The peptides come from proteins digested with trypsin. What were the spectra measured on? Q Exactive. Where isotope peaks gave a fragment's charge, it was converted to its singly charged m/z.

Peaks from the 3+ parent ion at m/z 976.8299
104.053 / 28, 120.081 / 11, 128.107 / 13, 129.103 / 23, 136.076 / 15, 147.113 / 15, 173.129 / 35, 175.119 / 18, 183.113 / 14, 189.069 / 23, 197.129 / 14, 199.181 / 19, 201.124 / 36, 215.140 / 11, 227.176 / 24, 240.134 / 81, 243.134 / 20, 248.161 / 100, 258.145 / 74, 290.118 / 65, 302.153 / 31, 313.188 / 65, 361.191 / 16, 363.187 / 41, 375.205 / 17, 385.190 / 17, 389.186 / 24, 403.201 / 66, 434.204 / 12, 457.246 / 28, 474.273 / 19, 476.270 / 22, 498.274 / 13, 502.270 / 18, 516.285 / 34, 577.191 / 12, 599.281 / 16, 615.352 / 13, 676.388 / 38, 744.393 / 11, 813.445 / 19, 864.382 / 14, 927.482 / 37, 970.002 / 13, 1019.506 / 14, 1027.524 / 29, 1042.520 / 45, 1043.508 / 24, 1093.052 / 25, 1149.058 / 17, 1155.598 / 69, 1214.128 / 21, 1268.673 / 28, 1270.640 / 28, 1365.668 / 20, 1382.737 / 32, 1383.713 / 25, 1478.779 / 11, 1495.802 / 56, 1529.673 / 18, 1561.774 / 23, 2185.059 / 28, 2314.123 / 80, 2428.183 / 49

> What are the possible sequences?
VTGMLLEMDNSEILNLLDNHSLLDTK
Reliability: 99%

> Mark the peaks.
104.053 = imm(M), 129.103 = y1-H2O, 147.113 = y1, 173.129 = a2, 183.113 = b2-H2O, 189.069 = internal-GM, 199.181 = internal-LL-CO, 201.124 = b2, 215.140 = internal-LE-CO, 227.176 = internal-LL, 240.134 = b3-H2O, 243.134 = internal-LE, 248.161 = y2, 258.145 = b3, 290.118 = internal-TGM, 302.153 = internal-GML, 361.191 = a4, 363.187 = y3, 389.186 = b4, 403.201 = internal-TGML, 474.273 = a5, 476.270 = y4, 502.270 = b5, 615.352 = b6, 676.388 = y6, 744.393 = b7, 813.445 = y7, 927.482 = y8, 970.002 = y17²⁺, 1027.524 = y18²⁺, 1042.520 = y9, 1093.052 = y19²⁺, 1149.058 = y20-NH3²⁺, 1155.598 = y10, 1268.673 = y11, 1270.640 = y22²⁺, 1382.737 = y12, 1478.779 = y13-NH3, 1495.802 = y13, 2185.059 = y19, 2314.123 = y20

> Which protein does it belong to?
Polyadenylate-binding protein (Tb09.211.2150, Q38DU2), residues 516 to 541.